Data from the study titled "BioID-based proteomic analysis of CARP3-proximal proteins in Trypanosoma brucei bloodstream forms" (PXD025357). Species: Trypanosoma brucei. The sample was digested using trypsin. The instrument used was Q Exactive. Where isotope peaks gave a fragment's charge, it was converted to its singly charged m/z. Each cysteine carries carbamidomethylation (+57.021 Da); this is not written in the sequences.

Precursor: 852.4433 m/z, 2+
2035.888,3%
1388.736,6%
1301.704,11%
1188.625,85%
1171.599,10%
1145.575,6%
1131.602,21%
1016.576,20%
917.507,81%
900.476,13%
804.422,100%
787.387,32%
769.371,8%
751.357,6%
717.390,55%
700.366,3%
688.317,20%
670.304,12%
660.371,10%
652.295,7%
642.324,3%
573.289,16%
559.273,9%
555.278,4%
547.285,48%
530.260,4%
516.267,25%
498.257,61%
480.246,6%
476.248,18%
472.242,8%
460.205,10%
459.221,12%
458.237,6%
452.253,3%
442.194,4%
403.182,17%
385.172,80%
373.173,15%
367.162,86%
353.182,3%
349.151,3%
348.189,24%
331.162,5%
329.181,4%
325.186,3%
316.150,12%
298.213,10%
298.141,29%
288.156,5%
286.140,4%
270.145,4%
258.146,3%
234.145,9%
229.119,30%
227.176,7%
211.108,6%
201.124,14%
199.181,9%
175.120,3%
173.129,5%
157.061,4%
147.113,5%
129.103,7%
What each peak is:
| m/z | ion |
|---|---|
| 147.113 | y1+ |
| 234.145 | y2+ |
| 348.189 | y3+ |
| 476.248 | y4+ |
| 547.285 | y5+ |
| 660.371 | y6+ |
| 717.390 | y7+ |
| 804.422 | y8+ |
| 917.507 | y9+ |
| 1016.576 | y10+ |
| 1131.602 | y11+ |
| 1188.625 | y12+ |
| 1301.704 | y13+ |
| 1388.736 | y14+ |
| 229.119 | b2+ |
| 316.150 | b3+ |
| 403.182 | b4+ |
| 516.267 | b5+ |
| 573.289 | b6+ |
| 688.317 | b7+ |
| 787.387 | b8+ |
| 900.476 | b9+ |
| 129.103 | y1-H2O+ |
| 331.162 | y3-NH3+ |
| 458.237 | y4-H2O+ |
| 459.221 | y4-NH3+ |
| 530.260 | y5-NH3+ |
| 700.366 | y7-NH3+ |
| 1171.599 | y12-NH3+ |
| 211.108 | b2-H2O+ |
| 298.141 | b3-H2O+ |
| 385.172 | b4-H2O+ |
| 498.257 | b5-H2O+ |
| 555.278 | b6-H2O+ |
| 670.304 | b7-H2O+ |
| 769.371 | b8-H2O+ |
| 201.124 | a2+ |
| 288.156 | a3+ |
| 258.146 | int SLG |
| 286.140 | int LGD |
| 329.181 | int SGLA |
| 373.173 | int SLGD |
First choice: [Formyl]-SLSSLGDVISGLAQNSK [75%]; else S[Formyl]LSSLGDVISGLAQNSK [10%]
Neutral mass: 1702.872 Da